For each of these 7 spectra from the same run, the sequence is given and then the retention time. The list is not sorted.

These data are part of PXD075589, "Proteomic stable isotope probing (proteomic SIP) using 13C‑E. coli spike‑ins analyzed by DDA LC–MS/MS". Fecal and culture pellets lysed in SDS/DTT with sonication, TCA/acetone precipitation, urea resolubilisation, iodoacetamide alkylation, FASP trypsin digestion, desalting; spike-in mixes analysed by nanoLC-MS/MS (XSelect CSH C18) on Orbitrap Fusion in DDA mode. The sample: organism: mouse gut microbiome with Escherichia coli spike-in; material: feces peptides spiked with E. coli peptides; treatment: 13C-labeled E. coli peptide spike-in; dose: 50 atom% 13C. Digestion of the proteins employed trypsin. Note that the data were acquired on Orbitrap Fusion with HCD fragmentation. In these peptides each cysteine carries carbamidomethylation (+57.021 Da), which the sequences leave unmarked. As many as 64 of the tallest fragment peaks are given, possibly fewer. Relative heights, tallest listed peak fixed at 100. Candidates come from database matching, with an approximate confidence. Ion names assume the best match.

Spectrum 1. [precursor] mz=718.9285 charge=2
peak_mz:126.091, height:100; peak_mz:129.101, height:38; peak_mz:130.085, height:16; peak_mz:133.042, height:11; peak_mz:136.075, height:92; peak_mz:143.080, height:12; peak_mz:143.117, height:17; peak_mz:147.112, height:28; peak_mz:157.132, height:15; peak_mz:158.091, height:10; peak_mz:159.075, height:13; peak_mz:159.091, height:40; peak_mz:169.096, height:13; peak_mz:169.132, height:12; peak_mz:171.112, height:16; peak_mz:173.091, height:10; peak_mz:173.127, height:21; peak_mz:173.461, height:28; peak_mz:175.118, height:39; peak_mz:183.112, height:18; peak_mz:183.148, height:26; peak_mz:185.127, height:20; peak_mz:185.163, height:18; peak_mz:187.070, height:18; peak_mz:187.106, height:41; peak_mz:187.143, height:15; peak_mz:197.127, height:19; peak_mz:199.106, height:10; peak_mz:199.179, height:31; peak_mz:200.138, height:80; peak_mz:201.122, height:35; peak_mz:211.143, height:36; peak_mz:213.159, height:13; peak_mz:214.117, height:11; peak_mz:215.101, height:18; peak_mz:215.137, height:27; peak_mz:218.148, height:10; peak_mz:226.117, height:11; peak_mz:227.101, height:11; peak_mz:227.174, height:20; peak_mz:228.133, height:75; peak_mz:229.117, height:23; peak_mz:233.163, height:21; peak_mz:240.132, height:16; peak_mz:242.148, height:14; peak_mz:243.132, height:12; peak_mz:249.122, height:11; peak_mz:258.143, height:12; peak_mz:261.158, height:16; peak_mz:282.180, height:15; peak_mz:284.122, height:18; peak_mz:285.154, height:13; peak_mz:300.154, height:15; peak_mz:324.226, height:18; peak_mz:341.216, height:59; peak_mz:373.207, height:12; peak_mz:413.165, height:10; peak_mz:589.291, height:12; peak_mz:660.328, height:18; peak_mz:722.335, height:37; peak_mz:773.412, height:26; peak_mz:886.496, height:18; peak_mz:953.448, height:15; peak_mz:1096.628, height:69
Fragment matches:
147.112  y1
589.291  y6
660.328  y7
773.412  y8
886.496  y9
1096.628  y11
228.133  b2
341.216  b3
129.101  y1-H2O
130.085  y1-NH3
200.138  a2
214.117  internal GGV
324.226  internal LLP
Proposed sequence: NLLPLIIANGGVDK
Confidence: secure
Close rivals: none
Recorded at 66.4 min

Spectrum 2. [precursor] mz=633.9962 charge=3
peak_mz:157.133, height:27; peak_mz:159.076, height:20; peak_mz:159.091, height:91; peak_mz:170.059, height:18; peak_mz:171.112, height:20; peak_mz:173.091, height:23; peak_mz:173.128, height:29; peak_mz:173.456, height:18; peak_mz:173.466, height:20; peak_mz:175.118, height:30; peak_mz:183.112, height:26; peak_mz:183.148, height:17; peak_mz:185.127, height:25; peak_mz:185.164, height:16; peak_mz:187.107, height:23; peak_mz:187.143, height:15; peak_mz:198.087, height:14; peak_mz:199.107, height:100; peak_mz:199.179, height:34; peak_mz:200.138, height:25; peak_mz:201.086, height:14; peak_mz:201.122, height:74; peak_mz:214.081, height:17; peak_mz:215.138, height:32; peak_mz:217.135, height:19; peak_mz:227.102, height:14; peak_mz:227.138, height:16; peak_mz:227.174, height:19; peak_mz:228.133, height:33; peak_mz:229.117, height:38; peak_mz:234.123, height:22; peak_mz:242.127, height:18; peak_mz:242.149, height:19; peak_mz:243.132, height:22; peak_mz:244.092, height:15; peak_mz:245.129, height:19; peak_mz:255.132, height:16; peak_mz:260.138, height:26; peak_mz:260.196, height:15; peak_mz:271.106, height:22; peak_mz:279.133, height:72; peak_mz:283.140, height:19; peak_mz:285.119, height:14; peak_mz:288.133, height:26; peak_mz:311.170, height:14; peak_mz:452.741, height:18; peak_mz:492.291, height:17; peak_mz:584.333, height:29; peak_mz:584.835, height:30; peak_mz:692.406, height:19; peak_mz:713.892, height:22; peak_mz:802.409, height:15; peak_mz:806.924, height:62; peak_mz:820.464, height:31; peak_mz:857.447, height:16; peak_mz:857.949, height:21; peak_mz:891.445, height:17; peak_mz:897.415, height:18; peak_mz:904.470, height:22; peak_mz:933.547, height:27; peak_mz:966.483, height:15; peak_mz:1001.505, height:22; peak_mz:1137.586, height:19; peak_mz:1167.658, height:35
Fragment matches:
175.118  y1
492.291  y4
692.406  y6
820.464  y7
933.547  y8
1167.658  y10
584.333  y10 2+
713.892  y13 2+
806.924  y15 2+
857.447  y16 2+
288.133  b2
260.138  a2
244.092  internal GEG
159.091  immonium W
584.835  y10 2+ isotope
857.949  y16 2+ isotope
Proposed sequence: WTGEGTTPHLQSIFLGR
Confidence: secure
Close rivals: none
Recorded at 55.7 min

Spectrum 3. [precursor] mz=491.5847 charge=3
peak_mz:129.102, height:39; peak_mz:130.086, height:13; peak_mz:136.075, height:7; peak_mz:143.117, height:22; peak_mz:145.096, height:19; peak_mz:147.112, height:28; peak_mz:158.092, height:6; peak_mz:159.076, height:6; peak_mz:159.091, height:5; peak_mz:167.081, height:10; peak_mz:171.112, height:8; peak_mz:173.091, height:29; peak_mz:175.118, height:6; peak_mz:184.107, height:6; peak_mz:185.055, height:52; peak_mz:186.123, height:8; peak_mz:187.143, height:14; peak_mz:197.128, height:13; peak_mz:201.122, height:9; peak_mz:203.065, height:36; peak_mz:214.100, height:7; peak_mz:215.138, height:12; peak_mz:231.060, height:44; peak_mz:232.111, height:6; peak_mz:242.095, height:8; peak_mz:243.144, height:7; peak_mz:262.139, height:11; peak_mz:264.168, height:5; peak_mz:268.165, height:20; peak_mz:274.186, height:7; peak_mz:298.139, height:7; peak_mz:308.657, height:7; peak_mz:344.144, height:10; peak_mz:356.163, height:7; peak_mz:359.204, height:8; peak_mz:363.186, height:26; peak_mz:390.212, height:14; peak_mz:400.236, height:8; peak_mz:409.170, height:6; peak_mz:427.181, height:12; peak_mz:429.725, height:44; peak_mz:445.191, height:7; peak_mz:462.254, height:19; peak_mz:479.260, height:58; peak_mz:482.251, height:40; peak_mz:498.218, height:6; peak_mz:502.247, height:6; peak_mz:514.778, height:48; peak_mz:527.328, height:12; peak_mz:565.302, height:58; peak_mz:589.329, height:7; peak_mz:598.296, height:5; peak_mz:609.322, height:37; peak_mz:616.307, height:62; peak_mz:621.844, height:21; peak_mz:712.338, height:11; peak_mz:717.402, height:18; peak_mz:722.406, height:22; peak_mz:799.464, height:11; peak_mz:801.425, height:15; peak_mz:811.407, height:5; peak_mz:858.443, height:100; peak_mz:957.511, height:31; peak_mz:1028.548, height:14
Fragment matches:
147.112  y1
390.212  y3
616.307  y5
308.657  y5 2+
801.425  y7
858.443  y8
429.725  y8 2+
957.511  y9
479.260  y9 2+
1028.548  y10
514.778  y10 2+
565.302  y11 2+
621.844  y12 2+
231.060  b2
344.144  b3
445.191  b4
129.102  y1-H2O
130.086  y1-NH3
598.296  y5-H2O
427.181  b4-H2O
498.218  b5-H2O
203.065  a2
143.117  internal AV-CO
145.096  internal TA-CO
171.112  internal AV
173.091  internal TA
186.123  internal GK
187.143  internal LT-CO
197.128  internal LT-H2O
215.138  internal LT
243.144  internal GGK
159.091  immonium W
Proposed sequence: DDLTAVGGKPEGWK
Confidence: secure
Close rivals: none
Likely co-fragmented peptide: QMIFVTDK, charge 2, m/z 491.26; its peaks: y2 262.139, y3 363.186, y4 462.254, y5 609.322, y6 722.406
Recorded at 30.2 min

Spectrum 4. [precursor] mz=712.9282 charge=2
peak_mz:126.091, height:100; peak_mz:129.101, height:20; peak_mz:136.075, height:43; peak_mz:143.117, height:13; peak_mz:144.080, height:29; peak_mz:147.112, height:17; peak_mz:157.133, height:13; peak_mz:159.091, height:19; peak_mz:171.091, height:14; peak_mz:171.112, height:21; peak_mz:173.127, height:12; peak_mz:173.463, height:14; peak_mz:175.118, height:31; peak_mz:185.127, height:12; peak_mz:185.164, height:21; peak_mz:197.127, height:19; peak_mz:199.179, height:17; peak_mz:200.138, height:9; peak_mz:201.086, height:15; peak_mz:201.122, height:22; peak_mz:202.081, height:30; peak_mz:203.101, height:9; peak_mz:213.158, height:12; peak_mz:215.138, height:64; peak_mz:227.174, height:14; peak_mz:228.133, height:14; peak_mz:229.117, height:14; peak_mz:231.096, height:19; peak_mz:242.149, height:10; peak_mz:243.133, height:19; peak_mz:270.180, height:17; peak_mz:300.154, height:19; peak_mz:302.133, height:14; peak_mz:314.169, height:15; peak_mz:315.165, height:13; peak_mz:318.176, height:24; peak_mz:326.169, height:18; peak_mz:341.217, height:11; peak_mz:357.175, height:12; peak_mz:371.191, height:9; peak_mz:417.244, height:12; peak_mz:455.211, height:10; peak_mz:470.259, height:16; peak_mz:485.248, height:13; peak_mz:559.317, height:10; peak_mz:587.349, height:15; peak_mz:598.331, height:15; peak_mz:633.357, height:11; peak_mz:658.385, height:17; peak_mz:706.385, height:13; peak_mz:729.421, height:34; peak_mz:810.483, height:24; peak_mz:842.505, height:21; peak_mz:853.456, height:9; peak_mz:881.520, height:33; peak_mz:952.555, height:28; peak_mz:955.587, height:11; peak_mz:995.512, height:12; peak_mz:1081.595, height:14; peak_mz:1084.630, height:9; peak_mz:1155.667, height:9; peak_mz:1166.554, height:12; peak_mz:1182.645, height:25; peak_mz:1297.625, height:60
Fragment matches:
147.112  y1
318.176  y3
842.505  y9
955.587  y10
1084.630  y11
1155.667  y12
171.112  b2
270.180  b3
341.217  b4
470.259  b5
129.101  y1-H2O
143.117  a2
Proposed sequence: IGVAELVAAGLINGK
Confidence: secure
Close rivals: none
Likely co-fragmented peptide: EITEAAVLLFYR, charge 2, m/z 712.89; its peaks: y1 175.118, b2 243.133, y3 485.248, y4 598.331, y6 810.483, y7 881.520, y8 952.555, y9 1081.595, y10 1182.645
Recorded at 74.3 min

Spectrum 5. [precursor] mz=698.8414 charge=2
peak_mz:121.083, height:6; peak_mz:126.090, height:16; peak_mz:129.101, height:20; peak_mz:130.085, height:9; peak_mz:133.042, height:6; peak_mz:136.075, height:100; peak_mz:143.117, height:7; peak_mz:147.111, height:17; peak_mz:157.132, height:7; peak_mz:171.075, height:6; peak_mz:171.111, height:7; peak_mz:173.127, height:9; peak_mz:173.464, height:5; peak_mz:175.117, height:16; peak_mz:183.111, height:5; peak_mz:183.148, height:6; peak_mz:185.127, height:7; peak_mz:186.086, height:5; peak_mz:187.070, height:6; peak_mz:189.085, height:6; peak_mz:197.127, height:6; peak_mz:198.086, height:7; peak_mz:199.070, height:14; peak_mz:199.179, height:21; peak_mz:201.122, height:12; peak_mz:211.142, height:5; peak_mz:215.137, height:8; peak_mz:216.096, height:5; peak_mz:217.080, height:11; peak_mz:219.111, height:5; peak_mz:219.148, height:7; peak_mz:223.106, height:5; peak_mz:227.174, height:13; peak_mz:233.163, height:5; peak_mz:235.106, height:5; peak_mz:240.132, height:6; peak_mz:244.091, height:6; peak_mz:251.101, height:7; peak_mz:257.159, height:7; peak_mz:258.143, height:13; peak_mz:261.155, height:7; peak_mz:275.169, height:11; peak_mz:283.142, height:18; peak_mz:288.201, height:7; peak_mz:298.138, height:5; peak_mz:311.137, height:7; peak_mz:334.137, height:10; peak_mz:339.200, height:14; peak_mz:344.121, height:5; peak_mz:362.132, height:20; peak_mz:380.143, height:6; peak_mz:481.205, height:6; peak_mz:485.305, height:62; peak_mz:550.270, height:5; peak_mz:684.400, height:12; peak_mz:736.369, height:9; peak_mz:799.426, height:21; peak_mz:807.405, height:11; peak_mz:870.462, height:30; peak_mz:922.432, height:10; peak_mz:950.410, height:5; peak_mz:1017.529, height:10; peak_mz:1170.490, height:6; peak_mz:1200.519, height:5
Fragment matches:
147.111  y1
275.169  y2
485.305  y4
684.400  y6
799.426  y7
870.462  y8
1017.529  y9
217.080  b2
380.143  b3
129.101  y1-H2O
130.085  y1-NH3
257.159  y2-H2O
258.143  y2-NH3
199.070  b2-H2O
362.132  b3-H2O
189.085  a2
183.148  internal PL-CO
187.070  internal AD
211.142  internal PL
219.111  internal FA
223.106  internal SY-CO
251.101  internal SY
283.142  internal YF-CO
311.137  internal YF
334.137  internal FAD
339.200  internal QPL
136.075  immonium Y
Proposed sequence: ESYFADAQPLQK
Confidence: secure
Close rivals: none
Recorded at 35.4 min

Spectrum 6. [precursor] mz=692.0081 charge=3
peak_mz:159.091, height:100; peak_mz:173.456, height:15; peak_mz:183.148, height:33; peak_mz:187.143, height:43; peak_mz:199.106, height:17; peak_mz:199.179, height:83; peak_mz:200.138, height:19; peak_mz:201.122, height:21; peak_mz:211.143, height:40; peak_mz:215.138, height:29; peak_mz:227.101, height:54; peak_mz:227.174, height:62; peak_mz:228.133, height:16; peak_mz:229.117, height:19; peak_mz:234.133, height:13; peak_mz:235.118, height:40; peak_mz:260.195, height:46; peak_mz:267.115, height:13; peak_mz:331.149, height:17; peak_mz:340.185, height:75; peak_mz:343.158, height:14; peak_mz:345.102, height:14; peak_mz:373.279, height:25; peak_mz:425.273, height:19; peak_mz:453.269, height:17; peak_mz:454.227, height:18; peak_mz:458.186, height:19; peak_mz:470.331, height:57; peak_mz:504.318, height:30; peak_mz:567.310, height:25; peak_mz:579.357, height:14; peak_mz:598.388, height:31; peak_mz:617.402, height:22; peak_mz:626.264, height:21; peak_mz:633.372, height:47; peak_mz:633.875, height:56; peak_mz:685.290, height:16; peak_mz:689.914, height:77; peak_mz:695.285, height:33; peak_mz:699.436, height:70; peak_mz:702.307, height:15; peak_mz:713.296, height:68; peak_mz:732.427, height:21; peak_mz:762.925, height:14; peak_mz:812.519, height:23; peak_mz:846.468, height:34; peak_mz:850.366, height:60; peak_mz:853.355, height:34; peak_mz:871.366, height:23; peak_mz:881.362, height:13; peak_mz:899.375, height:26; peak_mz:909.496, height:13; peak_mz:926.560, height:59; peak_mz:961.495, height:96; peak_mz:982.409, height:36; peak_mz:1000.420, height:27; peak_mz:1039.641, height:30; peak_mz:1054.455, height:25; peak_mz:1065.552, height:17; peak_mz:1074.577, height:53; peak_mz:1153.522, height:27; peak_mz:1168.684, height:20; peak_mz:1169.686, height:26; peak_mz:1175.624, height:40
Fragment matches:
260.195  y2
373.279  y3
187.143  y3 2+
504.318  y4
617.402  y5
732.427  y6
846.468  y7
961.495  y8
1074.577  y9
1175.624  y10
235.118  b2
626.264  b5
713.296  b6
899.375  b7
1000.420  b8
331.149  b3-H2O
695.285  b6-H2O
881.362  b7-H2O
982.409  b8-H2O
343.158  internal LDN
345.102  internal DND
458.186  internal LDND
159.091  immonium W
Proposed sequence: HPNYNSWTLDNDIMLIK
Confidence: secure
Close rivals: none
Recorded at 65.9 min

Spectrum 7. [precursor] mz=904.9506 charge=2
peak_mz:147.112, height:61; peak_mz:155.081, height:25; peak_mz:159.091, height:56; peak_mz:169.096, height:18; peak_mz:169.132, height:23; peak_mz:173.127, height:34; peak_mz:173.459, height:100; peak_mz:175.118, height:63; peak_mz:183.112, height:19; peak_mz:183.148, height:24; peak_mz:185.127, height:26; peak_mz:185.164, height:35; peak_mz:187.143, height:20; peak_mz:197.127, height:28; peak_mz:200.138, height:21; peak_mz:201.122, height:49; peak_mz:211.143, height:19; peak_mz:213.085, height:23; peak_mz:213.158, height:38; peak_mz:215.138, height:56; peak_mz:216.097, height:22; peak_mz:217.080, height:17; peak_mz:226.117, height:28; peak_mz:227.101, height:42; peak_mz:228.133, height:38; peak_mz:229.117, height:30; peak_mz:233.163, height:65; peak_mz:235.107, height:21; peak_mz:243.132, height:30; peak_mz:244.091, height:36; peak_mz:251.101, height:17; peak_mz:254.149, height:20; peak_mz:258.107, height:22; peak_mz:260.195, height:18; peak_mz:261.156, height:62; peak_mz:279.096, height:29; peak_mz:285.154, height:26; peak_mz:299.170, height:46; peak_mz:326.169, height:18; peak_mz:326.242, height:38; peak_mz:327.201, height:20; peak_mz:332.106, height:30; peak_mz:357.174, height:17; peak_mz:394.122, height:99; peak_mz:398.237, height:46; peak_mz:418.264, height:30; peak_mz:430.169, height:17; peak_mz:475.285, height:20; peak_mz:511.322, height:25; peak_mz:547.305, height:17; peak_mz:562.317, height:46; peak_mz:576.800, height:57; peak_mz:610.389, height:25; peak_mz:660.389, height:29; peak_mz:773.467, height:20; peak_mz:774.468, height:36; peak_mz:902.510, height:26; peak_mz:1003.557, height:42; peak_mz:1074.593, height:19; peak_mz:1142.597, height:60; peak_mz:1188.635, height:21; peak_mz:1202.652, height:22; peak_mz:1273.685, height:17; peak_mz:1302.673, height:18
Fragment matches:
147.112  y1
260.195  y2
418.264  y4
547.305  y5
660.389  y6
773.467  y7
902.510  y8
1003.557  y9
1074.593  y10
1188.635  y11
1302.673  y12
279.096  b2
394.122  b3
251.101  a2
Proposed sequence: YDDLNNATEILETGIK
Confidence: secure
Close rivals: none
Likely co-fragmented peptide: IFSSTAGEEILVSTINK, charge 2, m/z 904.99; its peaks: b2 261.156, y4 475.285, y5 562.317, y7 774.468, y11 1202.652, y12 1273.685
Recorded at 65.5 min